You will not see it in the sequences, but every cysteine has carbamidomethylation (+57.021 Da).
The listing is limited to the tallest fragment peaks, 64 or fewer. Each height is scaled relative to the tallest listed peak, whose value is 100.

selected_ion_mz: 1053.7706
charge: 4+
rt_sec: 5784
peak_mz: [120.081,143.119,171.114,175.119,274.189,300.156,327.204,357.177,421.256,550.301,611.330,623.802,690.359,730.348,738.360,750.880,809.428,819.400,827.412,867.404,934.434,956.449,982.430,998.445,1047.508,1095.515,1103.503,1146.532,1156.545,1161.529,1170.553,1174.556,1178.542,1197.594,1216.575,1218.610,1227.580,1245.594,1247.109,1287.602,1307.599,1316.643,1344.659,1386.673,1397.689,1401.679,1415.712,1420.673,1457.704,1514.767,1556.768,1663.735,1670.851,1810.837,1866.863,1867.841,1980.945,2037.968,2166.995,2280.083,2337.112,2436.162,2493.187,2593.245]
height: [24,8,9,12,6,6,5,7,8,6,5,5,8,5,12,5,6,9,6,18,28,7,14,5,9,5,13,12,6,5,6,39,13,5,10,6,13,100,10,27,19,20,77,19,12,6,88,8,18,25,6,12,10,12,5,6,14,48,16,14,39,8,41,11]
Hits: unassigned
Observed mass: 4211.053 Da

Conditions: Source species: Drosophila melanogaster. Sample details: strain: w1118; material: sperm from seminal vesicles; time: 7 days old; medium: cornmeal medium. Enzyme: trypsin. The measurements were made on Q Exactive.